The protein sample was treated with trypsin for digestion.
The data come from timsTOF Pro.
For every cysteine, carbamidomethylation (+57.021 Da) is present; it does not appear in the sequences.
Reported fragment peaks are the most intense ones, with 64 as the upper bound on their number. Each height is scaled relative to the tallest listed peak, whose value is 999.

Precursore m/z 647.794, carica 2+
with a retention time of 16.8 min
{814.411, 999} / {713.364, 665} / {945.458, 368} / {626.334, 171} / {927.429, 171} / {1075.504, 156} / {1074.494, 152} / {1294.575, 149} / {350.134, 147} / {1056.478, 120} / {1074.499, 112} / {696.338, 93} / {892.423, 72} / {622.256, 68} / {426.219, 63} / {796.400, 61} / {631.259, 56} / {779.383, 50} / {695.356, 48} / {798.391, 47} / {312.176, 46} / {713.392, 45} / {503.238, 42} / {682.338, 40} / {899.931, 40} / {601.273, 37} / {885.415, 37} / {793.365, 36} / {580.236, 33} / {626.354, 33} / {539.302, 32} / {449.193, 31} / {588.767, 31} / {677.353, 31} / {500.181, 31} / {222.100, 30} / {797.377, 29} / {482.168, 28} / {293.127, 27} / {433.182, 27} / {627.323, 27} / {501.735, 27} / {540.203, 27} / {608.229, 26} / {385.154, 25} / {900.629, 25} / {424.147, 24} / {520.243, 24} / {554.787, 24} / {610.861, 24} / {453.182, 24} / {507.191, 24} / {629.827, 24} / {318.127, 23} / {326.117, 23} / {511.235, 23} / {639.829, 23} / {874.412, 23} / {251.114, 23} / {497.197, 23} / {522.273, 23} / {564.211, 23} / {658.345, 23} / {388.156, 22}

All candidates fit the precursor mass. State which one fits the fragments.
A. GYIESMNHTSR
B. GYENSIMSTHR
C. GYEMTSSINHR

C, namely GYEMTSSINHR.

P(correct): 99%
Peaks accounted for: 814.411 -> y7, 713.364 -> y6, 945.458 -> y8, 626.334 -> y5, 1294.575 -> precursor, 350.134 -> b3, 1056.478 -> y9-H2O, 1074.499 -> y9, 696.338 -> y6-NH3, 426.219 -> y3, 796.400 -> y7-H2O, 695.356 -> y6-H2O, 312.176 -> y2, 539.302 -> y4, 522.273 -> y4-NH3, 564.211 -> b5-H2O